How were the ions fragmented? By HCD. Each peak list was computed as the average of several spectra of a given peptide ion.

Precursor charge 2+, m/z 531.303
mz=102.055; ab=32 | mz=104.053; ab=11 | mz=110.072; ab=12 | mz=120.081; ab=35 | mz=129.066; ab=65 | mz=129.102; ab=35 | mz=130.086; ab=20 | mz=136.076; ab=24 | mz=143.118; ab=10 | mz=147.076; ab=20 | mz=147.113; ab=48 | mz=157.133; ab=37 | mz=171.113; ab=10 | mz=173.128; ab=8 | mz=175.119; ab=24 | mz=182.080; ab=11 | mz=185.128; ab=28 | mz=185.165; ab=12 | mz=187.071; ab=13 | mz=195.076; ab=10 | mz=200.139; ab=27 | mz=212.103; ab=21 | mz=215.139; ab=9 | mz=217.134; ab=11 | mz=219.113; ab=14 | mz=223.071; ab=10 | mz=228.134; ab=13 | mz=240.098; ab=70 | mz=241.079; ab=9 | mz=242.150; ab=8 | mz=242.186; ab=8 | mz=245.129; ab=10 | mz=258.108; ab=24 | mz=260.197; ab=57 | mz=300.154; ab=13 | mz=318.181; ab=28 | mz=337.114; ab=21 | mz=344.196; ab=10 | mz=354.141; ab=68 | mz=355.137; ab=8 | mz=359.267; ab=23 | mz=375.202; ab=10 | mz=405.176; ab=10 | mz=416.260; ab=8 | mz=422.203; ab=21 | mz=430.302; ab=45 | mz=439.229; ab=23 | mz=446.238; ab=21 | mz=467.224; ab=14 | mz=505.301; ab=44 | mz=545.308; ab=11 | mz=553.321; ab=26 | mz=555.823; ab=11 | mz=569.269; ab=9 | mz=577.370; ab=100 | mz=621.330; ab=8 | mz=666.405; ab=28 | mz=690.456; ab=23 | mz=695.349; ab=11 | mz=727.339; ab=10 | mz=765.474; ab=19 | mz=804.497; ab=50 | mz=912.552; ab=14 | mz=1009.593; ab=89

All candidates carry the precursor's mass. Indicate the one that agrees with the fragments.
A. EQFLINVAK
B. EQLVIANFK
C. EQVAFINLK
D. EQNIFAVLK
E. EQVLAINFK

Answer: D (EQNIFAVLK).

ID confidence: almost certain, 99%
Fragment annotation: [(102.055, "a1"), (120.081, "imm. F"), (129.102, "y1-H2O"), (130.086, "y1-NH3"), (143.118, "int(AV-CO)"), (147.113, "y1"), (171.113, "int(AV)"), (200.139, "int(NI-CO)"), (219.113, "int(FA)"), (228.134, "int(NI)"), (240.098, "b2-H2O"), (241.079, "b2-NH3"), (242.186, "y2-H2O"), (258.108, "b2"), (260.197, "y2"), (318.181, "int(FAV)"), (354.141, "b3-H2O"), (359.267, "y3"), (375.202, "int(NIF)"), (430.302, "y4"), (446.238, "int(NIFA)"), (467.224, "b4-H2O"), (577.370, "y5"), (690.456, "y6"), (804.497, "y7")]